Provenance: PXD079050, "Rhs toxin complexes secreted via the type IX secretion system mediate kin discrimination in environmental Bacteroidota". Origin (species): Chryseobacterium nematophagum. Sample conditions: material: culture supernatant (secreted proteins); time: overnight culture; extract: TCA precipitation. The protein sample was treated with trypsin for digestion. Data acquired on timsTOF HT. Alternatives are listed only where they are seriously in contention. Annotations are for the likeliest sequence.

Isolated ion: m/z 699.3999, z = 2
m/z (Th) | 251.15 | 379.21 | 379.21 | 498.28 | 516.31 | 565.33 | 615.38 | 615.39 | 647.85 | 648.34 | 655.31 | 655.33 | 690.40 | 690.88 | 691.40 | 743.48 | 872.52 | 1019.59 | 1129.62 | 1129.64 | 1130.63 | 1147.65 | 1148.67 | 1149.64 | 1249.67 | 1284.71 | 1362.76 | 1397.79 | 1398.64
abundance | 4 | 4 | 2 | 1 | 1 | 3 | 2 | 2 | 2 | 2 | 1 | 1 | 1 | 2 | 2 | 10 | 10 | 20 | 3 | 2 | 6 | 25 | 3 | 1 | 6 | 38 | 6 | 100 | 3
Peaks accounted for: 516.31 [y(4)], 615.38 [y(5)], 743.48 [y(6)], 872.52 [y(7)], 1019.59 [y(8)], 1147.65 [y(9)], 1284.71 [y(10)], 251.15 [b(2)], 379.21 [b(3)], 655.31 [b(5)], 1129.64 [y(9)-18], 1130.63 [y(9)-17], 565.33 [y(9)-18^2+], 690.40 [precursor-18^2+], 690.88 [precursor-17^2+], 1397.79 [precursor]
Peptide call: LHQFEKVEIVR, probability 0.99
Modifications: none; Elemental formula: C64H104N18O17; Theoretical neutral mass: 1396.7827 Da; Matched intensity: 87%; Bond coverage: 7 of 10; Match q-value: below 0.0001